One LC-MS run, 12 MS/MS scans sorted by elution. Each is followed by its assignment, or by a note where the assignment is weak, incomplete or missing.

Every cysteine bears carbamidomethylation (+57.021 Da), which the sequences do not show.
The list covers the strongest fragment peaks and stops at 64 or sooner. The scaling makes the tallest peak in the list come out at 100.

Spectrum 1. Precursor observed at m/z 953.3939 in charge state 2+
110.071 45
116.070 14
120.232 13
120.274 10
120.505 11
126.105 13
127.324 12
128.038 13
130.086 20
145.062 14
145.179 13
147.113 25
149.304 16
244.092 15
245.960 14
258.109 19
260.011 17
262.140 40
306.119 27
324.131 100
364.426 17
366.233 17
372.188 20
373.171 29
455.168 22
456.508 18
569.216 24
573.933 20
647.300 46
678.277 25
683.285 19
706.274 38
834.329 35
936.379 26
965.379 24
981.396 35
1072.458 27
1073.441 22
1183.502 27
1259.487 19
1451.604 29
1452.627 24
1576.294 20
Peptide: GEHMNHQFYDNE(me)QDK (fairly confident, 90%)
Elemental formula: C80H112N24O29S
Share of listed intensity explained: 64%
Backbone bonds with an ion: 9 of 14
Ion assignments:
110.071 45 imm(H)
116.070 14 unassigned
120.232 13 unassigned
120.274 10 unassigned
120.505 11 unassigned
126.105 13 unassigned
127.324 12 unassigned
128.038 13 unassigned
130.086 20 y1-NH3
145.062 14 unassigned
145.179 13 unassigned
147.113 25 y1
149.304 16 unassigned
244.092 15 int. QD
245.960 14 unassigned
258.109 19 int. NE(me)
260.011 17 unassigned
262.140 40 y2
306.119 27 b3-H2O
324.131 100 b3
364.426 17 unassigned
366.233 17 unassigned
372.188 20 y3-H2O
373.171 29 y3-NH3
455.168 22 b4
456.508 18 unassigned
569.216 24 b5
573.933 20 unassigned
647.300 46 y5
678.277 25 a6
683.285 19 unassigned
706.274 38 b6
834.329 35 b7
936.379 26 unassigned
965.379 24 unassigned
981.396 35 b8
1072.458 27 y8
1073.441 22 unassigned
1183.502 27 y9-NH3
1259.487 19 b10
1451.604 29 y11
1452.627 24 unassigned
1576.294 20 unassigned

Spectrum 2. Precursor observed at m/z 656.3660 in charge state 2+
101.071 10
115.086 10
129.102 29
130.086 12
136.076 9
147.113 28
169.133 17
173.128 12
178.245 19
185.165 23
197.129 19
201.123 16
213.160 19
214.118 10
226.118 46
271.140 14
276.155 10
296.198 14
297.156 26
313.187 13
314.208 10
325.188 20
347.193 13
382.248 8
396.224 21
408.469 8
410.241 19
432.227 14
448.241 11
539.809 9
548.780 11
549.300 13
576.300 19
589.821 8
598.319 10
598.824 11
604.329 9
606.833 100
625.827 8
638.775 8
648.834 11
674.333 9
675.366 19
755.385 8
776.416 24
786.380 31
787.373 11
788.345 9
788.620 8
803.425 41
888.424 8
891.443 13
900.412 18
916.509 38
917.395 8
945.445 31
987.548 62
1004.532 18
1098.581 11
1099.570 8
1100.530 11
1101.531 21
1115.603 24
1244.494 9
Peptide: VPQAIQAK(fo)TAEK (fairly confident, 90%)
Elemental formula: C57H98N16O19
Share of listed intensity explained: 56%
Backbone bonds with an ion: 11 of 11
Ion assignments:
101.071 10 imm(Q)
115.086 10 unassigned
129.102 29 y1-H2O
130.086 12 y1-NH3
136.076 9 unassigned
147.113 28 y1
169.133 17 a2
173.128 12 unassigned
178.245 19 unassigned
185.165 23 unassigned
197.129 19 b2
201.123 16 unassigned
213.160 19 unassigned
214.118 10 unassigned
226.118 46 int. PQ
271.140 14 unassigned
276.155 10 y2
296.198 14 unassigned
297.156 26 int. PQA
313.187 13 int. QAI
314.208 10 unassigned
325.188 20 b3
347.193 13 y3
382.248 8 unassigned
396.224 21 b4
408.469 8 unassigned
410.241 19 int. PQAI
432.227 14 unassigned
448.241 11 y4
539.809 9 unassigned
548.780 11 unassigned
549.300 13 y10-H2O 2+
576.300 19 unassigned
589.821 8 unassigned
598.319 10 y11-NH3 2+
598.824 11 y11-NH3 2+ 13C
604.329 9 y5
606.833 100 y11 2+
625.827 8 unassigned
638.775 8 unassigned
648.834 11 unassigned
674.333 9 unassigned
675.366 19 y6
755.385 8 unassigned
776.416 24 unassigned
786.380 31 unassigned
787.373 11 unassigned
788.345 9 unassigned
788.620 8 unassigned
803.425 41 y7
888.424 8 unassigned
891.443 13 unassigned
900.412 18 unassigned
916.509 38 y8
917.395 8 unassigned
945.445 31 unassigned
987.548 62 y9
1004.532 18 unassigned
1098.581 11 y10-NH3
1099.570 8 unassigned
1100.530 11 unassigned
1101.531 21 unassigned
1115.603 24 y10
1244.494 9 unassigned

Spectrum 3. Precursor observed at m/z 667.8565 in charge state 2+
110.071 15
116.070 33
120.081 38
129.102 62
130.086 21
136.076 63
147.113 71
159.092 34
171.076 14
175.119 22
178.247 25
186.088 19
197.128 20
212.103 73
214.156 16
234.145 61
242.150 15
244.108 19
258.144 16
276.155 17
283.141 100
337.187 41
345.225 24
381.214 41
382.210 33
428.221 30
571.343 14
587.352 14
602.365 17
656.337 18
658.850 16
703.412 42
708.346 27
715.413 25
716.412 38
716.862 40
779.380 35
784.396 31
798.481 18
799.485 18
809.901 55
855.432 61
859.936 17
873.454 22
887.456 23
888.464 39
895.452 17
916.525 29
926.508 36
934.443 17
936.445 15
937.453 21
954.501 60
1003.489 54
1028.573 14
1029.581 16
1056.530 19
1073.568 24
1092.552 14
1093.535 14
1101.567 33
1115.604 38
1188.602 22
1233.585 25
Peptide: unassigned

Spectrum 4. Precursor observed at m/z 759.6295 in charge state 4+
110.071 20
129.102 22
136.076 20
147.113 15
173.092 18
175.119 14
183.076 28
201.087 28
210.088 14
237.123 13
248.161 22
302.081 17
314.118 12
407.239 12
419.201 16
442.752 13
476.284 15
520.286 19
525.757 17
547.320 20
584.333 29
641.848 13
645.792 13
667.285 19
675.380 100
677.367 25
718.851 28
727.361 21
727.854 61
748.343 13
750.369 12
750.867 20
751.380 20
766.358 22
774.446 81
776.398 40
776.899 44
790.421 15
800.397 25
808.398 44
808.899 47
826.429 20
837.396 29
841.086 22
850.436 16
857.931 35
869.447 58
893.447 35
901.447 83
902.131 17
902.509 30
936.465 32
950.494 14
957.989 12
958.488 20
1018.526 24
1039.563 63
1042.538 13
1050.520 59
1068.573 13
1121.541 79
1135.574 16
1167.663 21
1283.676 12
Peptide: (ac)-ASMPTHVAVGGALSVDM(ox)ADKHQVGAALSTR (leaning, 70%) or anything else (doubtful, 30%)
Ion assignments:
110.071 20 imm(H)
129.102 22 unassigned
136.076 20 unassigned
147.113 15 unassigned
173.092 18 a2
175.119 14 y1
183.076 28 b2-H2O
201.087 28 b2
210.088 14 unassigned
237.123 13 unassigned
248.161 22 unassigned
302.081 17 unassigned
314.118 12 b3-H2O
407.239 12 int. HVAV
419.201 16 b8 2+
442.752 13 y9-H2O 2+
476.284 15 y4
520.286 19 y10 2+
525.757 17 b11 2+
547.320 20 y5
584.333 29 y11 2+
641.848 13 y12 2+
645.792 13 unassigned
667.285 19 b6
675.380 100 y7
677.367 25 y13 2+
718.851 28 unassigned
727.361 21 unassigned
727.854 61 unassigned
748.343 13 b7-H2O
750.369 12 unassigned
750.867 20 unassigned
751.380 20 unassigned
766.358 22 b7
774.446 81 y8
776.398 40 y15-CH4SO 2+
776.899 44 y15-CH4SO 2+ 13C
790.421 15 y24 3+
800.397 25 unassigned
808.398 44 y15 2+
808.899 47 y15 2+ 13C
826.429 20 unassigned
837.396 29 b8
841.086 22 unassigned
850.436 16 unassigned
857.931 35 y16 2+
869.447 58 y17-CH4SO 2+
893.447 35 unassigned
901.447 83 y17 2+
902.131 17 y27 3+
902.509 30 y9
936.465 32 b9
950.494 14 unassigned
957.989 12 y18 2+
958.488 20 y18 2+ 13C
1018.526 24 unassigned
1039.563 63 y10
1042.538 13 unassigned
1050.520 59 unassigned
1068.573 13 unassigned
1121.541 79 b12
1135.574 16 y23 2+
1167.663 21 y11
1283.676 12 unassigned

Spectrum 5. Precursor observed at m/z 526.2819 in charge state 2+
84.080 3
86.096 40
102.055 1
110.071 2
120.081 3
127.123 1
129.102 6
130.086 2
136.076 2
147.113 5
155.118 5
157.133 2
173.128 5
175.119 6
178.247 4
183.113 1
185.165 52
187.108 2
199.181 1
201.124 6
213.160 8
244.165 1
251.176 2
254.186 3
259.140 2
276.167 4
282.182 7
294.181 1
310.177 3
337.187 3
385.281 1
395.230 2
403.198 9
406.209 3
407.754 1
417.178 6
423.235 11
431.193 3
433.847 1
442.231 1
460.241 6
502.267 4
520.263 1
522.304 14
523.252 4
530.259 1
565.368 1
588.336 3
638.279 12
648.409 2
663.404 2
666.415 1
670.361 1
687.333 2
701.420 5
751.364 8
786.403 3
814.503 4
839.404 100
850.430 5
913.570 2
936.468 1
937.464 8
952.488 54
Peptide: VID(-h2o)GYVFTR (fairly confident, 90%)
Elemental formula: C50H74N12O13
Share of listed intensity explained: 69%
Backbone bonds with an ion: 7 of 8
Ion assignments:
84.080 3 unassigned
86.096 40 imm(L/I)
102.055 1 unassigned
110.071 2 unassigned
120.081 3 imm(F)
127.123 1 unassigned
129.102 6 unassigned
130.086 2 unassigned
136.076 2 imm(Y)
147.113 5 unassigned
155.118 5 unassigned
157.133 2 unassigned
173.128 5 unassigned
175.119 6 y1
178.247 4 unassigned
183.113 1 unassigned
185.165 52 a2
187.108 2 unassigned
199.181 1 unassigned
201.124 6 unassigned
213.160 8 b2
244.165 1 unassigned
251.176 2 unassigned
254.186 3 unassigned
259.140 2 y2-NH3
276.167 4 y2
282.182 7 a3
294.181 1 unassigned
310.177 3 b3
337.187 3 unassigned
385.281 1 unassigned
395.230 2 unassigned
403.198 9 unassigned
406.209 3 y3-NH3
407.754 1 unassigned
417.178 6 int. D(-h2o)GYV
423.235 11 y3
431.193 3 int. ID(-h2o)GY
433.847 1 unassigned
442.231 1 unassigned
460.241 6 unassigned
502.267 4 a5
520.263 1 unassigned
522.304 14 y4
523.252 4 unassigned
530.259 1 b5
565.368 1 unassigned
588.336 3 unassigned
638.279 12 unassigned
648.409 2 unassigned
663.404 2 unassigned
666.415 1 unassigned
670.361 1 unassigned
687.333 2 unassigned
701.420 5 unassigned
751.364 8 unassigned
786.403 3 unassigned
814.503 4 unassigned
839.404 100 y7
850.430 5 unassigned
913.570 2 unassigned
936.468 1 unassigned
937.464 8 unassigned
952.488 54 y8

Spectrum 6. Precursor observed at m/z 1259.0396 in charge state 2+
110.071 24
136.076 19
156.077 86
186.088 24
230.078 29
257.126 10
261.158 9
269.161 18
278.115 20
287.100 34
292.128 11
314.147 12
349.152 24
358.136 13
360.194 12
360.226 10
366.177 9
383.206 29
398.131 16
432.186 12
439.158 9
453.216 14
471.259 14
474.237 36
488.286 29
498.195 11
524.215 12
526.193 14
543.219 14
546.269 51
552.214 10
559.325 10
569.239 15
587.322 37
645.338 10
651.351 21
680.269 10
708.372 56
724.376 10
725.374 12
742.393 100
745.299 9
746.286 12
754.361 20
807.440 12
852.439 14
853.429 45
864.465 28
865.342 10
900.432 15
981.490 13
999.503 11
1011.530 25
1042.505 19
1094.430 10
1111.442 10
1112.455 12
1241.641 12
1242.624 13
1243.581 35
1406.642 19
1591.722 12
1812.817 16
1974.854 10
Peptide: NDGAGQYGYNAYSNGDQPVYNIH (confident, 99%)
Elemental formula: C109H149N31O39
Share of listed intensity explained: 66%
Backbone bonds with an ion: 14 of 22
Ion assignments:
110.071 24 imm(H)
136.076 19 imm(Y)
156.077 86 y1
186.088 24 int. GQ
230.078 29 b2
257.126 10 int. AGQ
261.158 9 unassigned
269.161 18 y2
278.115 20 int. YN
287.100 34 b3
292.128 11 int. QY
314.147 12 int. GAGQ
349.152 24 int. GQY
358.136 13 b4
360.194 12 int. PVY
360.226 10 unassigned
366.177 9 y3-NH3
383.206 29 y3
398.131 16 b5-NH3
432.186 12 unassigned
439.158 9 unassigned
453.216 14 unassigned
471.259 14 unassigned
474.237 36 int. PVYN
488.286 29 unassigned
498.195 11 unassigned
524.215 12 unassigned
526.193 14 b6-NH3
543.219 14 b6
546.269 51 y4
552.214 10 unassigned
559.325 10 unassigned
569.239 15 unassigned
587.322 37 int. PVYNI
645.338 10 y5
651.351 21 unassigned
680.269 10 unassigned
708.372 56 unassigned
724.376 10 unassigned
725.374 12 y6-NH3
742.393 100 y6
745.299 9 b8-H2O
746.286 12 b8-NH3
754.361 20 unassigned
807.440 12 unassigned
852.439 14 unassigned
853.429 45 y7-NH3
864.465 28 unassigned
865.342 10 unassigned
900.432 15 unassigned
981.490 13 unassigned
999.503 11 unassigned
1011.530 25 unassigned
1042.505 19 y9
1094.430 10 b11-NH3
1111.442 10 b11
1112.455 12 b11 13C
1241.641 12 unassigned
1242.624 13 unassigned
1243.581 35 y11
1406.642 19 y12
1591.722 12 y14
1812.817 16 unassigned
1974.854 10 y17

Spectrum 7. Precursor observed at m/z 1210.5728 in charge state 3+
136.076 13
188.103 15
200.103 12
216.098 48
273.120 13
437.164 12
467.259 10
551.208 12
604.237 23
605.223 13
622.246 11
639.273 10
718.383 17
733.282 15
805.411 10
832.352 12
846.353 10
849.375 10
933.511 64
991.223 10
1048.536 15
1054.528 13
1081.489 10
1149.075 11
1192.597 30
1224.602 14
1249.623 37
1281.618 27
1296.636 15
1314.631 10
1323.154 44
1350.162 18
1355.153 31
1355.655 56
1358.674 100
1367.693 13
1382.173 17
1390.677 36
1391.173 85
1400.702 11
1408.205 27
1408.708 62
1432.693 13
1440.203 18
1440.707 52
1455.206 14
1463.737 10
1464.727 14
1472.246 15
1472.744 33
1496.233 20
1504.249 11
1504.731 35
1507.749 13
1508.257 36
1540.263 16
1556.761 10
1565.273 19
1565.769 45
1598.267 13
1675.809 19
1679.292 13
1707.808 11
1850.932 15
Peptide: NTGYDAQVAFN(deam)SGNSM(ox)YRVVAATFDSKASAVQSR (tentative, 45%) or NTGYDAQ(deam)VAFNSGNSM(ox)YRVVAATFDSKASAVQSR (doubtful, 15%) or NTGYDAQVAFNSGNSM(ox)YRVVAATFDSKASAVQSR as its M+1 isotope (doubtful, 10%) or anything else (doubtful, 30%)
Ion assignments, taking the likeliest candidate:
136.076 13 imm(Y)
188.103 15 a2
200.103 12 int. AQ
216.098 48 b2
273.120 13 b3
437.164 12 int. TGYD
467.259 10 y9 2+
551.208 12 b5
604.237 23 b6-H2O
605.223 13 b6-NH3
622.246 11 b6
639.273 10 unassigned
718.383 17 y7
733.282 15 b7-NH3
805.411 10 unassigned
832.352 12 b8-NH3
846.353 10 unassigned
849.375 10 b8
933.511 64 y9
991.223 10 unassigned
1048.536 15 y10
1054.528 13 unassigned
1081.489 10 unassigned
1149.075 11 unassigned
1192.597 30 y23-CH4SO 2+
1224.602 14 y23 2+
1249.623 37 unassigned
1281.618 27 unassigned
1296.636 15 unassigned
1314.631 10 unassigned
1323.154 44 unassigned
1350.162 18 unassigned
1355.153 31 unassigned
1355.655 56 y25 2+
1358.674 100 unassigned
1367.693 13 y13
1382.173 17 y26-H2O 2+
1390.677 36 unassigned
1391.173 85 y26 2+
1400.702 11 unassigned
1408.205 27 unassigned
1408.708 62 y27-CH4SO 2+
1432.693 13 unassigned
1440.203 18 unassigned
1440.707 52 y27 2+
1455.206 14 unassigned
1463.737 10 unassigned
1464.727 14 unassigned
1472.246 15 unassigned
1472.744 33 unassigned
1496.233 20 y28-NH3 2+
1504.249 11 unassigned
1504.731 35 y28 2+
1507.749 13 unassigned
1508.257 36 y29-CH4SO 2+
1540.263 16 y29 2+
1556.761 10 unassigned
1565.273 19 unassigned
1565.769 45 unassigned
1598.267 13 unassigned
1675.809 19 y32-CH4SO 2+
1679.292 13 y31 2+
1707.808 11 y32 2+
1850.932 15 unassigned

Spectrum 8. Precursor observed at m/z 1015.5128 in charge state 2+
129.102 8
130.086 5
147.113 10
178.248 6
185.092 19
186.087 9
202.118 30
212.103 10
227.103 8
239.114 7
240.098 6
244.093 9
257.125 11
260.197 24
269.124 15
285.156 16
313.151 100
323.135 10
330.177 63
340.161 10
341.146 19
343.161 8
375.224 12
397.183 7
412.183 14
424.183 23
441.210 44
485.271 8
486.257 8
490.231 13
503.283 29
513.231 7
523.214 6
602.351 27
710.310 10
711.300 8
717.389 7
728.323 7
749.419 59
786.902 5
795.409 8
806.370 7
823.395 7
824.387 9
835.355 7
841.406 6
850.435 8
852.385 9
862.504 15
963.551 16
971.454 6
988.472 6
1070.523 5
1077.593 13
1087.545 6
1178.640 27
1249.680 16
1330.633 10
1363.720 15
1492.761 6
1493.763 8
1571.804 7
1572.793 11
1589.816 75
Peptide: (+26)-TGQQPENATNTIFVQDIK (leaning, 80%) or anything else (doubtful, 20%)
Ion assignments:
129.102 8 y1-H2O
130.086 5 y1-NH3
147.113 10 y1
178.248 6 unassigned
185.092 19 b2
186.087 9 int. GQ
202.118 30 unassigned
212.103 10 unassigned
227.103 8 int. PE
239.114 7 unassigned
240.098 6 unassigned
244.093 9 int. EN
257.125 11 int. QQ
260.197 24 y2
269.124 15 unassigned
285.156 16 a3
313.151 100 b3
323.135 10 int. PEN-H2O
330.177 63 unassigned
340.161 10 unassigned
341.146 19 int. PEN
343.161 8 int. VQD
375.224 12 y3
397.183 7 unassigned
412.183 14 int. PENA
424.183 23 b4-NH3
441.210 44 b4
485.271 8 y4-H2O
486.257 8 y4-NH3
490.231 13 int. FVQD
503.283 29 y4
513.231 7 int. PENAT
523.214 6 unassigned
602.351 27 y5
710.310 10 unassigned
711.300 8 unassigned
717.389 7 unassigned
728.323 7 unassigned
749.419 59 y6
786.902 5 y14-NH3 2+
795.409 8 y14 2+
806.370 7 unassigned
823.395 7 unassigned
824.387 9 a8
835.355 7 b8-NH3
841.406 6 unassigned
850.435 8 y15-H2O 2+
852.385 9 b8
862.504 15 y7
963.551 16 y8
971.454 6 unassigned
988.472 6 unassigned
1070.523 5 unassigned
1077.593 13 y9
1087.545 6 unassigned
1178.640 27 y10
1249.680 16 y11
1330.633 10 unassigned
1363.720 15 y12
1492.761 6 y13
1493.763 8 y13 13C
1571.804 7 y14-H2O
1572.793 11 y14-NH3
1589.816 75 y14

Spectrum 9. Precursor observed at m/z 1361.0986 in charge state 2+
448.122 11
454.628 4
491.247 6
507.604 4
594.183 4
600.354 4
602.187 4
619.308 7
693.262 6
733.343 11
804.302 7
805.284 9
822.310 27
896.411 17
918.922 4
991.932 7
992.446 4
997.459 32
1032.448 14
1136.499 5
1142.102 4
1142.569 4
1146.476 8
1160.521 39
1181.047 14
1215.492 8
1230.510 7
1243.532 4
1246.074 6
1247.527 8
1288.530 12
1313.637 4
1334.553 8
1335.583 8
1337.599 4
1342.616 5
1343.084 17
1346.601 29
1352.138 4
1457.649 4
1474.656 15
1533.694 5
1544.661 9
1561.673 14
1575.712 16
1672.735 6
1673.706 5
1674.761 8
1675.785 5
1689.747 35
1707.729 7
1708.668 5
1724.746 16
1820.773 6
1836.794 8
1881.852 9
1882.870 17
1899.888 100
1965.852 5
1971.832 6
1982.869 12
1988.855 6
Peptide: unassigned

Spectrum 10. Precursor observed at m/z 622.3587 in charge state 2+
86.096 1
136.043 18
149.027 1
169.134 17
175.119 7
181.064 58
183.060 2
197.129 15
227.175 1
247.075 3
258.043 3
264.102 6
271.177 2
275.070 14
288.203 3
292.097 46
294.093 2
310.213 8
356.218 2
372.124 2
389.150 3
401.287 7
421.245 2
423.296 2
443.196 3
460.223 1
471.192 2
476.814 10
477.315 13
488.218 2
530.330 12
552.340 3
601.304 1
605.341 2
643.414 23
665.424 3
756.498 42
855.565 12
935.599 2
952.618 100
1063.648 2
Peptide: M(diox)QPVLLEIIR (fairly confident, 90%)
Elemental formula: C55H98N14O16S
Share of listed intensity explained: 80%
Backbone bonds with an ion: 8 of 9
Organism: Prevotella intermedia
Ion assignments:
86.096 1 imm(L/I)
136.043 18 a1
149.027 1 unassigned
169.134 17 int. PV-CO
175.119 7 y1
181.064 58 unassigned
183.060 2 unassigned
197.129 15 int. PV
227.175 1 int. LL
247.075 3 unassigned
258.043 3 unassigned
264.102 6 a2
271.177 2 y2-NH3
275.070 14 b2-NH3
288.203 3 y2
292.097 46 b2
294.093 2 unassigned
310.213 8 int. PVL
356.218 2 int. LLE
372.124 2 b3-NH3
389.150 3 b3
401.287 7 y3
421.245 2 unassigned
423.296 2 int. PVLL
443.196 3 unassigned
460.223 1 a4
471.192 2 b4-NH3
476.814 10 y8 2+
477.315 13 unassigned
488.218 2 b4
530.330 12 y4
552.340 3 int. PVLLE
601.304 1 b5
605.341 2 unassigned
643.414 23 y5
665.424 3 int. PVLLEI
756.498 42 y6
855.565 12 y7
935.599 2 y8-NH3
952.618 100 y8
1063.648 2 y9-NH3

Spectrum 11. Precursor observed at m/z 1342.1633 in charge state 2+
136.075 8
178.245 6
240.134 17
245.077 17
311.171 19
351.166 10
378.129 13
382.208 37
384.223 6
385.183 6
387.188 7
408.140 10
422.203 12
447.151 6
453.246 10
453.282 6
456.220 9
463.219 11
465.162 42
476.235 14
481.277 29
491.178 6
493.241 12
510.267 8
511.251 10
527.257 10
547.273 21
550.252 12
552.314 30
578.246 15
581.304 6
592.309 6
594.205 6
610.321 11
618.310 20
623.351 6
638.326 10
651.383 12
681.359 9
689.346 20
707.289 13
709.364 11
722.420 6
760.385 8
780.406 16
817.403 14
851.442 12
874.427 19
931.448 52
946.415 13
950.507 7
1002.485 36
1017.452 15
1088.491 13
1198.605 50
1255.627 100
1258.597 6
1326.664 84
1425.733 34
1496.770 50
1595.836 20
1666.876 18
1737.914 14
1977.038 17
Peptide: DEYGIEPAAAAVAVAGPAAGGGAAAAAE(me)E(me)K (doubtful, 30%) or anything else (leaning, 70%)
Ion assignments:
136.075 8 imm(Y)
178.245 6 unassigned
240.134 17 int. PAA
245.077 17 b2
311.171 19 int. PAAA
351.166 10 unassigned
378.129 13 unassigned
382.208 37 int. PAAAA
384.223 6 unassigned
385.183 6 unassigned
387.188 7 unassigned
408.140 10 b3
422.203 12 unassigned
447.151 6 b4-H2O
453.246 10 unassigned
453.282 6 unassigned
456.220 9 unassigned
463.219 11 int. EYGI
465.162 42 b4
476.235 14 unassigned
481.277 29 int. PAAAAV
491.178 6 unassigned
493.241 12 unassigned
510.267 8 unassigned
511.251 10 unassigned
527.257 10 unassigned
547.273 21 unassigned
550.252 12 a5
552.314 30 unassigned
578.246 15 b5
581.304 6 unassigned
592.309 6 unassigned
594.205 6 unassigned
610.321 11 unassigned
618.310 20 unassigned
623.351 6 unassigned
638.326 10 unassigned
651.383 12 unassigned
681.359 9 unassigned
689.346 20 unassigned
707.289 13 b6
709.364 11 unassigned
722.420 6 unassigned
760.385 8 unassigned
780.406 16 unassigned
817.403 14 unassigned
851.442 12 unassigned
874.427 19 unassigned
931.448 52 unassigned
946.415 13 b9
950.507 7 unassigned
1002.485 36 unassigned
1017.452 15 b10
1088.491 13 b11
1198.605 50 y14
1255.627 100 y15
1258.597 6 b13
1326.664 84 y16
1425.733 34 y17
1496.770 50 y18
1595.836 20 y19
1666.876 18 y20
1737.914 14 y21
1977.038 17 y24

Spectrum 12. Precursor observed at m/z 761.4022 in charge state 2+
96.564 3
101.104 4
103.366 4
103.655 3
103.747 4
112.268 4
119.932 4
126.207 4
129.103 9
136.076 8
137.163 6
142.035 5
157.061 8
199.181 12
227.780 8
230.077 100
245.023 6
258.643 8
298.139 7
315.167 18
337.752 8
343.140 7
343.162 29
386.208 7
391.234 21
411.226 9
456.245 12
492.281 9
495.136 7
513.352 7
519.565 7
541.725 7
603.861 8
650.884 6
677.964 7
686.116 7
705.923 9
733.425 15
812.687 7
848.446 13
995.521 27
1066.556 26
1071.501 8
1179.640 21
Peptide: N(deam)NILAFDLQTPFK (tentative, 55%) or NN(deam)ILAFDLQTPFK (tentative, 45%)
These differ only in where the modification sits.
Ion assignments, taking the likeliest candidate:
96.564 3 unassigned
101.104 4 unassigned
103.366 4 unassigned
103.655 3 unassigned
103.747 4 unassigned
112.268 4 unassigned
119.932 4 unassigned
126.207 4 unassigned
129.103 9 y1-H2O
136.076 8 unassigned
137.163 6 unassigned
142.035 5 unassigned
157.061 8 unassigned
199.181 12 unassigned
227.780 8 unassigned
230.077 100 b2
245.023 6 unassigned
258.643 8 unassigned
298.139 7 unassigned
315.167 18 a3
337.752 8 unassigned
343.140 7 unassigned
343.162 29 b3
386.208 7 unassigned
391.234 21 y3
411.226 9 unassigned
456.245 12 b4
492.281 9 y4
495.136 7 unassigned
513.352 7 unassigned
519.565 7 unassigned
541.725 7 unassigned
603.861 8 unassigned
650.884 6 unassigned
677.964 7 unassigned
686.116 7 unassigned
705.923 9 unassigned
733.425 15 y6
812.687 7 unassigned
848.446 13 y7
995.521 27 y8
1066.556 26 y9
1071.501 8 unassigned
1179.640 21 y10

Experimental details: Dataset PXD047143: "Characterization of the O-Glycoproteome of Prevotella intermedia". Organism: Prevotella intermedia ATCC 25611 = DSM 20706. Experimental condition: strain: ATCC 25611. Proteins were proteolysed with trypsin. For these measurements the instrument was Orbitrap Fusion Lumos.